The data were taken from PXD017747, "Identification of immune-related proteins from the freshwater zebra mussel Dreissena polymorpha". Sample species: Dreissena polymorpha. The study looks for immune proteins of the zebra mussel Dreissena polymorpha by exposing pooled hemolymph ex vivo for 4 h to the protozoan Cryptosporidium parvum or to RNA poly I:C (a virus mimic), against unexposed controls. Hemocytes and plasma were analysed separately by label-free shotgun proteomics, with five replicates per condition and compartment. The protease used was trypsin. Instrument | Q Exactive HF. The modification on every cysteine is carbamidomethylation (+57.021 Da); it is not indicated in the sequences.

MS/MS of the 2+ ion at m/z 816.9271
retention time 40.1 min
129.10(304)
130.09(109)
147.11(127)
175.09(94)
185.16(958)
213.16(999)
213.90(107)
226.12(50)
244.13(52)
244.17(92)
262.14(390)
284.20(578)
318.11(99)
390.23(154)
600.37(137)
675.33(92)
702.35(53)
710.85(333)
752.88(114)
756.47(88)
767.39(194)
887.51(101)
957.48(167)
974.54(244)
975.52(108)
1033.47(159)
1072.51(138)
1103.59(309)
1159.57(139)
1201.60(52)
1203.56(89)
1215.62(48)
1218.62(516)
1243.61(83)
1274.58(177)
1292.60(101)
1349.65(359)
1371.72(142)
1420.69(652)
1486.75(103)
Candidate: VLAMDESMRPIKDK
Estimated confidence: 0.99
Other candidates: none
Formula: C69H121N19O22S2
Theoretical neutral mass: 1631.8375 Da
Mass error: +1.3 ppm
Share of listed intensity explained: 82%
Bonds covered: 12 of 13
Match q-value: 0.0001
Precursor neutral mass: 1631.840 Da
Residues whose order the peaks leave open: P10-I11
Fragment assignments: y1 at 147.11 | y2 at 262.14 | y3 at 390.23 | y5 at 600.37 | y6 at 756.47 | y7 at 887.51 | y8 at 974.54 | y9 at 1103.59 | y10 at 1218.62 | y11 at 1349.65 | y11(2+) at 675.33 | y12 at 1420.69 | y12(2+) at 710.85 | y13(2+) at 767.39 | b2 at 213.16 | b3 at 284.20 | b11 at 1243.61 | b12 at 1371.72 | b13 at 1486.75 | y1-18 at 129.10 | y1-17 at 130.09 | y2-18 at 244.13 | y10-17 at 1201.60 | a2 at 185.16 | a11 at 1215.62 | internal-AMD at 318.11